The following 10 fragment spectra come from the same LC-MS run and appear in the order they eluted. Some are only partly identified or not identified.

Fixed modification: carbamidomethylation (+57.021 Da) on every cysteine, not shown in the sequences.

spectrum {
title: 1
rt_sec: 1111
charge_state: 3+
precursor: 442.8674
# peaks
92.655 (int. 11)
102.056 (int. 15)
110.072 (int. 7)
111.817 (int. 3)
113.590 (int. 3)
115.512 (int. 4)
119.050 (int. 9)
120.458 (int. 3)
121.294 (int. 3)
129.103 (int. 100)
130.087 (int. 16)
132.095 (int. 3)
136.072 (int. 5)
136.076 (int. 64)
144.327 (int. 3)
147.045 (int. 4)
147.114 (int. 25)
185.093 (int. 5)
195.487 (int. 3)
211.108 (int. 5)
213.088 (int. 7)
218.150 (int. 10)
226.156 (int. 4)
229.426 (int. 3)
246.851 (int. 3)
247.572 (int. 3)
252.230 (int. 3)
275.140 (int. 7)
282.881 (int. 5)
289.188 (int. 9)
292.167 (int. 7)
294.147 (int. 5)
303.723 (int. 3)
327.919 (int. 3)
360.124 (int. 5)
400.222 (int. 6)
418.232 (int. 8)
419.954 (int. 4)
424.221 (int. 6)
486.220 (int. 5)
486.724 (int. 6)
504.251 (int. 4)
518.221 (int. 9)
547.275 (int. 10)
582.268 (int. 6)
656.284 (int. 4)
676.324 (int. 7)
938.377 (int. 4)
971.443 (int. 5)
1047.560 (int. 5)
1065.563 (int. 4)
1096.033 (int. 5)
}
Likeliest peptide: YKPDM(ox)EEEAAK
Estimated probability: 0.99
Modifications: oxidation on M5 | Cleavages seen: 10 of 10
Fragment matches: 129.103 (y1-H2O), 136.076 (imm(Y)), 147.114 (y1), 130.087 (y1-NH3), 102.056 (imm(E)), 218.150 (y2), 547.275 (y5), 289.188 (y3), 518.221 (y9++), 418.232 (y4), 275.140 (b2-NH3), 676.324 (y6), 213.088 (internal-PD), 292.167 (b2), 486.724 (y9-CH4SO++ 13C), 400.222 (y4-H2O), 582.268 (y10++), 185.093 (internal-PD-CO), 486.220 (y9-CH4SO++), 360.124 (internal-PDM(ox)), 938.377 (y8), 504.251 (b4), 226.156 (internal-KP)

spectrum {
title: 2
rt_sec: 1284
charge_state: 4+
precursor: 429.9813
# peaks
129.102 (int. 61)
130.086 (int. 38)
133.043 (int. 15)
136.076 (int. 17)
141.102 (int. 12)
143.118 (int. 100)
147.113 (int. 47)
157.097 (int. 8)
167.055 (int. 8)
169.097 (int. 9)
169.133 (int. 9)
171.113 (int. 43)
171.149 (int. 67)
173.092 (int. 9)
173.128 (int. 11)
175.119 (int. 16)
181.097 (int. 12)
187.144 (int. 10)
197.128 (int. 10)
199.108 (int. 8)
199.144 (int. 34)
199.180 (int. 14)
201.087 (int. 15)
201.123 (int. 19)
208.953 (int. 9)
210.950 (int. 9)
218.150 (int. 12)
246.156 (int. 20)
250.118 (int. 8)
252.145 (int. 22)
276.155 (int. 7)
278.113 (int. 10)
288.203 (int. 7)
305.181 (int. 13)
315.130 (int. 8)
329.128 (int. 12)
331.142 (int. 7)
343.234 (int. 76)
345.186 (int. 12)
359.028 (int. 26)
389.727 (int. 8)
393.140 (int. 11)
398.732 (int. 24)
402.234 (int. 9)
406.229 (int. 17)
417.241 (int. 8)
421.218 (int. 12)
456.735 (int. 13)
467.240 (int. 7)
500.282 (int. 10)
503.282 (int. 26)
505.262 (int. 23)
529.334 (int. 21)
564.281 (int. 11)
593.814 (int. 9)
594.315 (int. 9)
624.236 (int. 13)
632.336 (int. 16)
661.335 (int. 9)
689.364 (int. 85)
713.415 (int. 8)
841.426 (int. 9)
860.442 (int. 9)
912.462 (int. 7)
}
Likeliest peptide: VVTPSVHHGGVGSPTSAK
Estimated probability: 0.90
Modifications: none | Cleavages seen: 7 of 17
Fragment matches: 171.149 (a2), 129.102 (y1-H2O), 147.113 (y1), 130.086 (y1-NH3), 199.144 (b2), 503.282 (y5), 252.145 (y5++), 201.123 (y2-NH3), 406.229 (y4), 305.181 (y3), 218.150 (y2), 421.218 (internal-PSVH), 860.442 (y10)

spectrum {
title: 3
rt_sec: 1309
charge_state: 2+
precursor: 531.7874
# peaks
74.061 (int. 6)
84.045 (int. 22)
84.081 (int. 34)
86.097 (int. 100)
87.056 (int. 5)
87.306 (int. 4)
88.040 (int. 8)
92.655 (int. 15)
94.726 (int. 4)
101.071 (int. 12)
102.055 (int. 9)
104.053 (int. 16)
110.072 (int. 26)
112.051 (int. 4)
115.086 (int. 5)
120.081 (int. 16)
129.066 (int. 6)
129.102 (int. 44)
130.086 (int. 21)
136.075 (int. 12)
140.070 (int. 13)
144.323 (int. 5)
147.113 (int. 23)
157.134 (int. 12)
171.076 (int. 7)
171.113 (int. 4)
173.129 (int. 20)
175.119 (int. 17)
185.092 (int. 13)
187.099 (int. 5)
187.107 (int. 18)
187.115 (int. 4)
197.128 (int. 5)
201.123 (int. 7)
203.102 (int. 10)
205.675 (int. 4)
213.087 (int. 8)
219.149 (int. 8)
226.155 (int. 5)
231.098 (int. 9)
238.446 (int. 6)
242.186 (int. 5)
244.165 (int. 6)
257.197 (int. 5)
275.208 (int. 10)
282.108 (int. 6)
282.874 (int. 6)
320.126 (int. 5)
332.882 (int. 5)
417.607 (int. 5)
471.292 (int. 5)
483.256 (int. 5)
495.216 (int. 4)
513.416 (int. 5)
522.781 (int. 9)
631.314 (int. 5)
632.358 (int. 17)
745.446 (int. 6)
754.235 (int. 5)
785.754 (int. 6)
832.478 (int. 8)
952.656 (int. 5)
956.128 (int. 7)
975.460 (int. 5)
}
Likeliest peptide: ETSLDEIKK
Estimated probability: 0.98
Modifications: none | Cleavages seen: 5 of 8
Fragment matches: 86.097 (imm(L/I)), 129.102 (y1-H2O), 84.081 (imm(K-NH3)), 147.113 (y1), 84.045 (imm(E-H2O)), 130.086 (y1-NH3), 632.358 (y5), 275.208 (y2), 203.102 (a2), 231.098 (b2), 522.781 (parent-H2O++), 102.055 (a1), 88.040 (imm(D)), 832.478 (y7), 213.087 (b2-H2O), 74.061 (imm(T)), 745.446 (y6), 257.197 (y2-H2O)

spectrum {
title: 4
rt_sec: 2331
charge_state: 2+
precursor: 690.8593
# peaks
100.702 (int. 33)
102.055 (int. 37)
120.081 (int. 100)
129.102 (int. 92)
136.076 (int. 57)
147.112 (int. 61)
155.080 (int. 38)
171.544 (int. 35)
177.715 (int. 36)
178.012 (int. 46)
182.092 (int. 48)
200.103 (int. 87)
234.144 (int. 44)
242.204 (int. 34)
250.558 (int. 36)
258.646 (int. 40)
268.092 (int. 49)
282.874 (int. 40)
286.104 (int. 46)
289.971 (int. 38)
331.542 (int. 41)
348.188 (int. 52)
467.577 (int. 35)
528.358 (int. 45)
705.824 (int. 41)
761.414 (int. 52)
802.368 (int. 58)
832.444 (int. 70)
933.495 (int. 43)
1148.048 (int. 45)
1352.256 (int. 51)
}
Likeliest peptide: QAFTTAATLQSNK
Estimated probability: 0.99
Modifications: none | Cleavages seen: 6 of 12
Fragment matches: 120.081 (imm(F)), 129.102 (y1-H2O), 200.103 (b2), 832.444 (y8), 147.112 (y1), 761.414 (y7), 348.188 (y3), 182.092 (b2-H2O), 933.495 (y9)

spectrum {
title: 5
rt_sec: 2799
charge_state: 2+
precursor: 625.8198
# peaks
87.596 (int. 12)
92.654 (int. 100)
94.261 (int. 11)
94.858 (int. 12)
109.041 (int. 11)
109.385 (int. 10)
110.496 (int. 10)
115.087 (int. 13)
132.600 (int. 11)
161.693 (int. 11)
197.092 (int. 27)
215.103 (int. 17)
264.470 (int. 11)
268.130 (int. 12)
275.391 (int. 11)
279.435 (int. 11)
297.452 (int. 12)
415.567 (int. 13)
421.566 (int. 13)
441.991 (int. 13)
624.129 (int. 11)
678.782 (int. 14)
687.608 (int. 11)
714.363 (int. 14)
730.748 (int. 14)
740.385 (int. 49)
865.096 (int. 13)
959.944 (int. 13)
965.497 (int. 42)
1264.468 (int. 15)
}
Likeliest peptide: (ac)-ATAPQPSLHMR
Estimated probability: 0.90
Modifications: acetylation on the N-terminus | Cleavages seen: 3 of 10
Fragment matches: 740.385 (y6), 965.497 (y8), 197.092 (b2-H2O), 215.103 (b2), 268.130 (b3-H2O)

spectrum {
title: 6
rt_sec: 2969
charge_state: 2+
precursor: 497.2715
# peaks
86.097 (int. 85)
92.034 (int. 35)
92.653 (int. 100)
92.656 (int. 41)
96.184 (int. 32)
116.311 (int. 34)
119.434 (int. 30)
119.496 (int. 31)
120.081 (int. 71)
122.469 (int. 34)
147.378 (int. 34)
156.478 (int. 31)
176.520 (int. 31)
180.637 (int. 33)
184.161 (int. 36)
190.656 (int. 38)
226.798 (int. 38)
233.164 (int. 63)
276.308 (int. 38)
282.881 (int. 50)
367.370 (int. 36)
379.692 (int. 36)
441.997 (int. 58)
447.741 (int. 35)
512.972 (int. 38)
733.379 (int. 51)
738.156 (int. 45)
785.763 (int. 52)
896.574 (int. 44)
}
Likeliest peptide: FITDQKGGK
Estimated probability: 0.60
Next best: anything else [0.40]
Fragment matches: 86.097 (imm(L/I)), 120.081 (imm(F)), 233.164 (a2), 733.379 (b6)

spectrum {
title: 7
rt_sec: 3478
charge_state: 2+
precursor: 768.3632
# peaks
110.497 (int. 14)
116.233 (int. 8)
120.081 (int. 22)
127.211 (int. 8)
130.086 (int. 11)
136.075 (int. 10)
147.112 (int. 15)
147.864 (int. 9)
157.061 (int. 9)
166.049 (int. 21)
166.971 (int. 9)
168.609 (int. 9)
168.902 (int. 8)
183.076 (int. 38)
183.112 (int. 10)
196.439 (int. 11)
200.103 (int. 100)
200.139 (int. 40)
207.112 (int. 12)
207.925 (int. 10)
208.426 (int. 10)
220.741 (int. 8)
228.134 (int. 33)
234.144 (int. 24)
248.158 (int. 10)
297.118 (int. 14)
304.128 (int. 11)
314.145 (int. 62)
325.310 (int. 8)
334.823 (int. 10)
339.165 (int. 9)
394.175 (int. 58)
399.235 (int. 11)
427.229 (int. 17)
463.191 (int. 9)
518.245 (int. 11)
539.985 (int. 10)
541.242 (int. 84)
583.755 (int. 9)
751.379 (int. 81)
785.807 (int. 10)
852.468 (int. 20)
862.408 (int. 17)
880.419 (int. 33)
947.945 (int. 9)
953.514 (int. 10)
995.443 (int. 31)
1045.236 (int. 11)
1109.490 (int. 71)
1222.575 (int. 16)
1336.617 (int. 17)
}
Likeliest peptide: AQNINDEPIFCSK
Estimated probability: 0.99
Modifications: only the fixed ones | Cleavages seen: 10 of 12
Fragment matches: 200.103 (b2), 541.242 (y4), 751.379 (y6), 1109.490 (y9), 314.145 (b3), 394.175 (y3), 200.139 (internal-NI-CO), 183.076 (b2-NH3), 228.134 (internal-NI), 880.419 (y7), 995.443 (y8), 234.144 (y2), 120.081 (imm(F)), 427.229 (b4), 1336.617 (y11), 862.408 (y7-H2O), 1222.575 (y10), 147.112 (y1), 297.118 (b3-NH3), 518.245 (internal-PIFC), 130.086 (y1-NH3), 399.235 (a4)

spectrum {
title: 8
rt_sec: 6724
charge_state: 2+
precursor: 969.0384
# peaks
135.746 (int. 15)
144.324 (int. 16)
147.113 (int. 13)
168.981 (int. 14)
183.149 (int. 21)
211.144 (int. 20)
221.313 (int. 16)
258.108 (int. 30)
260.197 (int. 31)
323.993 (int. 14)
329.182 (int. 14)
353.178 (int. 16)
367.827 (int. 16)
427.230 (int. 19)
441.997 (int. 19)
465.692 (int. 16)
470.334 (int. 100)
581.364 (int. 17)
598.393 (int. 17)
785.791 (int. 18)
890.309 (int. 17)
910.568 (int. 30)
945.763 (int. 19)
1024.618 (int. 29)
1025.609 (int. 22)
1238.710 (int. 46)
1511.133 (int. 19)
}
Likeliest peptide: QELTNLDVNAQIQPLLK
Estimated probability: 0.99
Modifications: none | Cleavages seen: 8 of 16
Fragment matches: 470.334 (y4), 1238.710 (y11), 260.197 (y2), 910.568 (y8), 258.108 (b2), 1024.618 (y9), 183.149 (internal-PL-CO), 211.144 (internal-PL), 427.230 (internal-NAQI), 598.393 (y5), 581.364 (y5-NH3), 353.178 (b3-H2O), 329.182 (internal-LTN), 147.113 (y1)

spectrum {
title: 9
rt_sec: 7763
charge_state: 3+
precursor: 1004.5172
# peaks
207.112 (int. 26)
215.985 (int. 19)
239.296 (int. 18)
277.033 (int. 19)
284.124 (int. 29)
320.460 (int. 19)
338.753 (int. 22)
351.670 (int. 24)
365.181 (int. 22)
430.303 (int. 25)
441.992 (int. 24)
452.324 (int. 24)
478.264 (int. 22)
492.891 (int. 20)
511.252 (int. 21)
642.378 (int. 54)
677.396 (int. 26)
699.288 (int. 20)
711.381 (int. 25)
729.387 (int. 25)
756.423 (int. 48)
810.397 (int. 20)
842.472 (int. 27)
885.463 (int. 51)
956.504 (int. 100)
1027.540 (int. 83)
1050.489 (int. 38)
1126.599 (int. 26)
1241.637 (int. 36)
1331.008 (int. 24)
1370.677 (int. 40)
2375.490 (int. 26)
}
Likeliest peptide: SFQGPVLIGSSQGGVNIEDVAAENPDAIVK
Estimated probability: 0.90
Modifications: none | Cleavages seen: 11 of 29
Fragment matches: 956.504 (y9), 1027.540 (y10), 642.378 (y6), 885.463 (y8), 756.423 (y7), 1370.677 (y13), 1241.637 (y12), 284.124 (internal-PDA), 842.472 (b8), 1126.599 (y11), 207.112 (a2), 729.387 (b7), 711.381 (b7-H2O), 430.303 (y4)

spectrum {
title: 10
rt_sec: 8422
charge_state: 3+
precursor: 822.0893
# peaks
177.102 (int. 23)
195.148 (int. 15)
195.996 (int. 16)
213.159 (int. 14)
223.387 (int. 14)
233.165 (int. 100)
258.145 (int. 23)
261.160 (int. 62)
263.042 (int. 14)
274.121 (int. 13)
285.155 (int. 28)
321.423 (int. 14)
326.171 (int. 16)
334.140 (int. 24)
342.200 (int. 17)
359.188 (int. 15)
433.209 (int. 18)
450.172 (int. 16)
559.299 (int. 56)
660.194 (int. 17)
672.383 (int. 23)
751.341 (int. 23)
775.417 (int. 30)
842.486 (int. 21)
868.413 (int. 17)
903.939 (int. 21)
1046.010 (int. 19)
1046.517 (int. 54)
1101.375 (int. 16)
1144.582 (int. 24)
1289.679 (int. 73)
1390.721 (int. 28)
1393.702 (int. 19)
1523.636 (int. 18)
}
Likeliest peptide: IFIGNLACNATPEELRELFEK
Estimated probability: 0.90
Modifications: only the fixed ones | Cleavages seen: 6 of 20
Fragment matches: 233.165 (a2), 1289.679 (y10), 261.160 (b2), 1390.721 (y11), 285.155 (internal-IGN), 258.145 (y2-H2O), 903.939 (y15++), 1046.010 (y18++), 868.413 (y14++)

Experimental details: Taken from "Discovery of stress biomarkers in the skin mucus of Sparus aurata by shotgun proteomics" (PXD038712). The origin of the sample is Sparus aurata. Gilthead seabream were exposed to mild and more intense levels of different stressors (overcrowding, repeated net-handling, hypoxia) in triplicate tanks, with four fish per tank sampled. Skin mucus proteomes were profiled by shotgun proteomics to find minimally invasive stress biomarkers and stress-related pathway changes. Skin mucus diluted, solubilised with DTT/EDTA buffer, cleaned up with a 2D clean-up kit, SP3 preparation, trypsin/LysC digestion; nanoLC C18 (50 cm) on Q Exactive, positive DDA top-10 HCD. Experimental condition: material: skin mucus; treatment: hypoxia. Digest: trypsin. The spectra were recorded on Q Exactive.